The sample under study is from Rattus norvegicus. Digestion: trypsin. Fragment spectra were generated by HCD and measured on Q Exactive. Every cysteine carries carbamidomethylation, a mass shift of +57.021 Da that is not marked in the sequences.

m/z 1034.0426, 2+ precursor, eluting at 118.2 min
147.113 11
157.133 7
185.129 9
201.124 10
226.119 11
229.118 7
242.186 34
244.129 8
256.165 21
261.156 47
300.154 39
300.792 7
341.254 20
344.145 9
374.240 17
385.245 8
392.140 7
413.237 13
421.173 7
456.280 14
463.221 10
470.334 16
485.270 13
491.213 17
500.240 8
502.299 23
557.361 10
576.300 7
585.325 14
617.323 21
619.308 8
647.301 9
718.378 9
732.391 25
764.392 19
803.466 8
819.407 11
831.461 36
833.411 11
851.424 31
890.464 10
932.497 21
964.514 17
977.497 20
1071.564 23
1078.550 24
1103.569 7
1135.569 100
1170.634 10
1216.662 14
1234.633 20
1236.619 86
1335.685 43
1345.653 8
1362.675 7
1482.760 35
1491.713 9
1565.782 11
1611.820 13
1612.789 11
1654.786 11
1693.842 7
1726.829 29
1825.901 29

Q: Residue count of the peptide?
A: The peptide has 18 residues.

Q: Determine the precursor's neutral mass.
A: The expression (m/z − 1.00728) × 2 evaluates to 2066.071 Da.

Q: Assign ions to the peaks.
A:
147.113: y1
201.124: VT internal
242.186: b2
244.129: y2-NH3
261.156: y2
341.254: b3
344.145: VDE internal
374.240: y3
456.280: b4
463.221: LSFD internal
485.270: y4-NH3
491.213: VDEF internal
502.299: y4
585.325: b5
617.323: y5
732.391: b6
764.392: y6
803.466: a7
831.461: b7
833.411: y7-H2O
851.424: y7
932.497: b8
964.514: y8
977.497: y17++
1078.550: y9
1103.569: b10
1135.569: y10
1216.662: b11
1236.619: y11
1335.685: y12
1482.760: y13
1565.782: b14
1693.842: b15
1726.829: y15
1825.901: y16

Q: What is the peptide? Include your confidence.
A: IKVDEFVTGNLSFDQINK
ID confidence: 99%
Probable co-eluting peptide: AIDIYEQVGTSAM[+15.9949]DSPLLK, 2+, precursor 1034.02. Ions: b2 185.129, b3 300.154, b4 413.237, y4 470.334, y5 557.361, b5 576.300, y8 890.464, y12 1234.633